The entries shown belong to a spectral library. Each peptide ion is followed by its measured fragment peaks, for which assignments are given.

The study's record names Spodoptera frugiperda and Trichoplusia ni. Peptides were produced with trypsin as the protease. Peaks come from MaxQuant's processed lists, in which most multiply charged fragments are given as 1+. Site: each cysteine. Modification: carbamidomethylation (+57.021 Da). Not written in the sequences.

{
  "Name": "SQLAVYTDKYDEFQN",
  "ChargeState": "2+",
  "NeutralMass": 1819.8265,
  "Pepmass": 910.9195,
  "MZ": [120.081,129.102,133.060,136.075,138.383,155.226,181.061,199.073,215.139,216.098,227.064,243.109,244.092,261.119,276.136,314.171,329.182,400.218,499.289,514.246,573.328,671.300,672.325,736.225,786.331,815.330,915.374,916.395,1014.432,1159.502,1187.627,1191.523,1245.686,1305.542,1322.556,1414.674,1421.621,1422.638,1809.377],
  "i": [9,6,4,4,3,3,6,6,4,100,4,17,9,5,4,5,68,35,9,4,5,6,5,5,6,5,21,5,7,16,16,6,6,5,26,8,6,6,5],
  "label": ["imm(F)","","y1","imm(Y)","","","","b2-NH3","","b2","","y2-H2O","y2-NH3","y2","int(FQ)","","b3","b4","b5","","","","","","","y6","","","","y9","","","","y10-NH3","y10","","y11","",""]
}
Certainty: 0.99

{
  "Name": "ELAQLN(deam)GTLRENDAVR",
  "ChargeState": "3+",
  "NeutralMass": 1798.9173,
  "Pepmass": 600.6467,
  "MZ": [120.081,129.102,130.087,136.076,136.264,136.555,143.118,147.112,175.119,178.233,187.145,197.128,199.078,200.103,215.139,224.686,225.121,226.153,243.134,261.559,268.165,284.124,296.163,313.186,345.224,471.184,508.586,614.807,624.323,636.274,671.843,703.341,734.885,743.878,761.881,859.416,943.486,1130.589,1245.621,1358.703,1469.740,1487.768,1557.799],
  "i": [2,13,3,29,2,3,3,4,7,16,33,7,3,16,40,3,4,4,6,3,7,5,5,7,16,4,5,5,6,3,5,5,5,21,6,4,5,55,100,89,29,19,95],
  "label": ["","","","","","","","","y1","","","","","int(AQ)","a2","","b2-H2O","","b2","","","","b3-H2O","int(LAQ)","y3","","","","","","","y6","y13-H2O 2+","y13 2+","","","","y10","y11","y12","y13-NH3","","y14"]
}
Certainty: 0.98